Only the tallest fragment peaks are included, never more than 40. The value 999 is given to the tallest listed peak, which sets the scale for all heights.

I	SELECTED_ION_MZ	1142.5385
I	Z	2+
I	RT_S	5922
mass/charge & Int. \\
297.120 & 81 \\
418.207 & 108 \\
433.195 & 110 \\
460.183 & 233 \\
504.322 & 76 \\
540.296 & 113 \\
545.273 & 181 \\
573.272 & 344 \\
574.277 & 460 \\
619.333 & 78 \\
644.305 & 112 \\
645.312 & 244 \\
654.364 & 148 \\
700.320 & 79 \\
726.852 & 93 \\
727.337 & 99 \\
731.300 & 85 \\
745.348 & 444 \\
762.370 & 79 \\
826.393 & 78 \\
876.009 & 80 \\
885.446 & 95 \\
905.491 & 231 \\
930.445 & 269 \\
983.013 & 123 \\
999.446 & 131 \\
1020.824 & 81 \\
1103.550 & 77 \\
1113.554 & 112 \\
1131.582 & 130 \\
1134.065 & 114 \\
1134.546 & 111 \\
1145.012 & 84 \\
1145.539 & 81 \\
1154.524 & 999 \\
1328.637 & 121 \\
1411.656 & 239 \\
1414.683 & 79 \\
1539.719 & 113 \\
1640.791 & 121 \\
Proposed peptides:
1. (pyro)-QNAYIATQGSLPETFGDFWR	fairly high
Modifications: cyclisation to pyroglutamate on the N-terminus; Monoisotopic mass: 2283.0596 Da; Error: +1.2 ppm; Cleavages seen: 8 of 19; Protein: Receptor-type tyrosine-protein phosphatase delta (PTPRD, P23468); Protein's organism: Homo sapiens
Peak annotations:
mz,ion
297.120,b3
460.183,b4
545.273,a5
573.272,b5
644.305,b6
727.337,b7-18
745.348,b7
930.445,b9
999.446,b10-18
1154.524,y9
1411.656,y12
1539.719,y13
1640.791,y14

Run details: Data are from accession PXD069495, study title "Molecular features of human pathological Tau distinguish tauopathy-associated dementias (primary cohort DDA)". The material is from Homo sapiens. Conditions of this sample: material: cerebral cortex; clinical group: Alzheimer disease; extract: sarkosyl-insoluble fraction. For digestion, trypsin was used. Spectra from timsTOF Pro.